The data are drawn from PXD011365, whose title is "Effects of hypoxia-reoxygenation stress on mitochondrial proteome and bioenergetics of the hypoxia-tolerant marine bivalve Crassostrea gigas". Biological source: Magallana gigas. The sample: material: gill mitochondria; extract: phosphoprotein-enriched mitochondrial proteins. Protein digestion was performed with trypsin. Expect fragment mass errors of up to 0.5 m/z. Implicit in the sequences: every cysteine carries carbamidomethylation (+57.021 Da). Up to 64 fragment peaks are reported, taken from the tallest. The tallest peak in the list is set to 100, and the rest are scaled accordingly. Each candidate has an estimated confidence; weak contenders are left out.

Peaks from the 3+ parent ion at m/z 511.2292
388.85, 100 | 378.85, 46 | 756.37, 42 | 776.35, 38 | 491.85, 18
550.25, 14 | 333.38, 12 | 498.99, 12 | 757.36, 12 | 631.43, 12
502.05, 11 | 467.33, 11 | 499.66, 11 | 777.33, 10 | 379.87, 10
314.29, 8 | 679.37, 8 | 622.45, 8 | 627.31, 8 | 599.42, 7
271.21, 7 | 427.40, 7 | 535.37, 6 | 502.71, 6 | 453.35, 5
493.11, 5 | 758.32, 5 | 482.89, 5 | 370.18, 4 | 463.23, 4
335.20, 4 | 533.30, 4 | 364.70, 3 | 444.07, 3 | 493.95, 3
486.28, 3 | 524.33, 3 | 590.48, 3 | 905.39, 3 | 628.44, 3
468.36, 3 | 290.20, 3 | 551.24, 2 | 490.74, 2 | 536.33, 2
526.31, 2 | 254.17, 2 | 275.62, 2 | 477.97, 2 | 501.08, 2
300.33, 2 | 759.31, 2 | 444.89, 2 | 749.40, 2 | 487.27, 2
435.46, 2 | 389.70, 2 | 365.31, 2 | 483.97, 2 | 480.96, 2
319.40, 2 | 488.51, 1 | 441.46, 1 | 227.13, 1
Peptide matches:
* NRPVCEPESQCR: confident
Chemical formula: C59H98N22O22S2; Theoretical neutral mass: 1530.6667 Da; Intensity explained: 69%; Backbone bonds with an ion: 8 of 11; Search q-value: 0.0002
Fragment ions:
mz,ion
254.17,b2-NH3
271.21,b2
275.62,y4 2+
314.29,b5 2+
335.20,y2
378.85,b6 2+
388.85,y6 2+
427.40,b7 2+
453.35,y7 2+
463.23,y3
467.33,b4
468.36,b4 isotope
491.85,b8 2+
535.37,b9 2+
550.25,y4
551.24,y4 isotope
627.31,b5
628.44,b5 isotope
631.43,y10 2+
756.37,b6
757.36,b6 isotope
776.35,y6
777.33,y6 isotope
905.39,y7